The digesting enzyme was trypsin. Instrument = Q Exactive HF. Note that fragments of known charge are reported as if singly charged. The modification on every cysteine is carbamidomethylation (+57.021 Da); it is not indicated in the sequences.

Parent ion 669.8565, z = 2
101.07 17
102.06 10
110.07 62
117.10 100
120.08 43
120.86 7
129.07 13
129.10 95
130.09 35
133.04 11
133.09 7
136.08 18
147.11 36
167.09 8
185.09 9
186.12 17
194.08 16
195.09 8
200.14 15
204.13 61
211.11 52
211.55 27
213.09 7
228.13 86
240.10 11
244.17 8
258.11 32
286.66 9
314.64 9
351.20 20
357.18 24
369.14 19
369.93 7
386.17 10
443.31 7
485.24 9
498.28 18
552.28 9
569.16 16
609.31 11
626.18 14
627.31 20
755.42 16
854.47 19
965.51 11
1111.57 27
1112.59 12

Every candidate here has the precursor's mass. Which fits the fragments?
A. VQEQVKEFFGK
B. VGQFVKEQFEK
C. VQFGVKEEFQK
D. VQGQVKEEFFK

Option A. How many b and y ions does each candidate match? 11 for A, 1 for B, 3 for C and 3 for D.

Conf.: firm
Fragment assignments: 147.11 y1; 204.13 y2; 351.20 y3; 498.28 y4; 627.31 y5; 755.42 y6; 854.47 y7; 1111.57 y9; 228.13 b2; 357.18 b3; 485.24 b4; 129.10 y1-H2O; 130.09 y1-NH3; 186.12 y2-H2O; 609.31 y5-H2O; 965.51 y8-NH3; 211.11 b2-NH3; 200.14 a2; 240.10 int QE-H2O; 258.11 int QE; 386.17 int QEQ; 101.07 Imm-Q; 102.06 Imm-E; 120.08 Imm-F